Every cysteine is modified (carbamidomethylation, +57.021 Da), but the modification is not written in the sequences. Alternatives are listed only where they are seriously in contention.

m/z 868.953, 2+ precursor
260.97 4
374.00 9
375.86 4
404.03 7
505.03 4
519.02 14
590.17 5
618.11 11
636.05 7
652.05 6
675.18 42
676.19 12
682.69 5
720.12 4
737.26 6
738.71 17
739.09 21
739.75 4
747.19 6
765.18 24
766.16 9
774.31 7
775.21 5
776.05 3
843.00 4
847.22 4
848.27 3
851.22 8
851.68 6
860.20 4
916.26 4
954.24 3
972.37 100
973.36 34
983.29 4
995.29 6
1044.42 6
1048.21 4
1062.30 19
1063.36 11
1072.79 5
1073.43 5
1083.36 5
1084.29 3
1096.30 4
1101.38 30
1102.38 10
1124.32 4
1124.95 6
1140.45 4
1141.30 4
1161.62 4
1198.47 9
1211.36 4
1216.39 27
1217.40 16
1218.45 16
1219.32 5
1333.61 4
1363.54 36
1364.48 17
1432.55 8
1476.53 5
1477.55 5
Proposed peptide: LFIFDEPTVGVDVGTK
Chance of being right: 90%
Theoretical neutral mass: 1735.9033 Da
Matched intensity: 79%
Bond coverage: 10 of 15
Marked peaks: {"404.03": "y4", "519.02": "y5", "675.18": "y7", "774.31": "y8", "972.37": "y10", "1101.38": "y11", "1216.39": "y12", "1363.54": "y13", "1476.53": "y14", "739.09": "y14^2+", "260.97": "b2", "374.00": "b3", "636.05": "b5", "765.18": "b6", "1062.30": "b9", "1218.45": "b11", "1333.61": "b12", "1432.55": "b13", "954.24": "y10-H2O", "1083.36": "y11-H2O", "1198.47": "y12-H2O", "747.19": "b6-H2O", "1044.42": "b9-H2O", "737.26": "a6", "618.11": "b5-H2O or y6", "676.19": "y7 isotope", "766.16": "b6 isotope", "973.36": "y10 isotope", "1063.36": "b9 isotope", "1102.38": "y11 isotope", "1217.40": "y12 isotope", "1219.32": "b11 isotope", "1364.48": "y13 isotope", "1477.55": "y14 isotope"}

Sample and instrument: The sample was taken from Rhizobium cf. leguminosarum. Experimental condition: material: whole cell lysate; treatment: sulfoquinovose. Protein cleavage by trypsin. Tandem mass spectra were obtained on LTQ Orbitrap Elite by means of CID fragmentation. Fragment tolerance: 0.5 m/z.